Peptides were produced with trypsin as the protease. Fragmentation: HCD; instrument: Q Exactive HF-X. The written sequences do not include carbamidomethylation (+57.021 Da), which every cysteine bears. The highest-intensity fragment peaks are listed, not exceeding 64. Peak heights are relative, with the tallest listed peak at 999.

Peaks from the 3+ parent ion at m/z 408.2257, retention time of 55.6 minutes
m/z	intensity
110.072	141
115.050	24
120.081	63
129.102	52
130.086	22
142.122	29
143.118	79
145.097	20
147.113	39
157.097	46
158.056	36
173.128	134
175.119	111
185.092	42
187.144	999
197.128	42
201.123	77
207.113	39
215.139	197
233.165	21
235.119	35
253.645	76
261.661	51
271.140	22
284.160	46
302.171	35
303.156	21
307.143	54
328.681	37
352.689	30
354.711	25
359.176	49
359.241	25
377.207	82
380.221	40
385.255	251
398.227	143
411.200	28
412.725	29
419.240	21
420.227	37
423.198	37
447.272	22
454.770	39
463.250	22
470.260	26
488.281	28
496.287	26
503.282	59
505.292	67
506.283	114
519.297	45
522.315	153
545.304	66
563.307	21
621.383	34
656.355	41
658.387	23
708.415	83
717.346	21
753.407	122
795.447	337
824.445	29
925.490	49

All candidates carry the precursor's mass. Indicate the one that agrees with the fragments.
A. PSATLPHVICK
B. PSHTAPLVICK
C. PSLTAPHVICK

Option C: PSLTAPHVICK. Matched b and y ions: 12 for A, 8 for B and 16 for C.

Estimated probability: 0.99
Assignments: H immonium 110.072, y(1)-H2O 129.102, y(1)-NH3 130.086, y(1) 147.113, a(2) 157.097, b(2) 185.092, y(2) 307.143, y(5)^2 328.681, b(7)^2 352.689, y(6)^2 377.207, y(7)^2 412.725, y(3) 420.227, y(8)^2 463.250, b(5) 470.260, y(4) 519.297, y(10)^2 563.307, y(5) 656.355, y(6) 753.407, y(7) 824.445, y(8) 925.490